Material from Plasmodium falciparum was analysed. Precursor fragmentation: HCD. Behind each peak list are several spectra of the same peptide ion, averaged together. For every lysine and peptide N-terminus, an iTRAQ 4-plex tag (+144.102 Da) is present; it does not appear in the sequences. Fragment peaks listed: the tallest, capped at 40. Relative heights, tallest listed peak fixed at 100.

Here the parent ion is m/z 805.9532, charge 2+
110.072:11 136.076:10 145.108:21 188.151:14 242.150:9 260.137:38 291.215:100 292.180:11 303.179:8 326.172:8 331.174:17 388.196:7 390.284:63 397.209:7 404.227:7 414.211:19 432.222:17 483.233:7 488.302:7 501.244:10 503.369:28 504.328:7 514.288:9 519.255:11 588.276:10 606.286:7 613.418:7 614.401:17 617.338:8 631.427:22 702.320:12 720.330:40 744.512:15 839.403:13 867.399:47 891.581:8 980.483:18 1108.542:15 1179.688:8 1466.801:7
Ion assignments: y1 +K = 291.215, y2 +V = 390.284, y3 +I = 503.369, y4 +Q = 631.427, y5 +I = 744.512, y6 +F = 891.581, y9 +SSN = 1179.688, b1 +D = 260.137, b2 +A = 331.174, b3 +T = 432.222, b4 +S = 519.255, b5 +S = 606.286, b6 +N = 720.330, b7 +F = 867.399, b8 +I = 980.483, b9 +Q = 1108.542, y4-H2O = 613.418, y4-NH3 = 614.401, b3-H2O = 414.211, b4-H2O = 501.244, b5-H2O = 588.276, b6-H2O = 702.320, a2 = 303.179, a3 = 404.227, a7 = 839.403, IQ internal = 242.150, tag ion = 145.108
Likeliest peptide: DATSSNFIQIVK [0.99]
PTMs: only the fixed ones
Theoretical neutral mass: 1609.8919 Da
Share of listed intensity explained: 84%
Cleavages seen: 11 of 11
Residues whose order the peaks leave open: none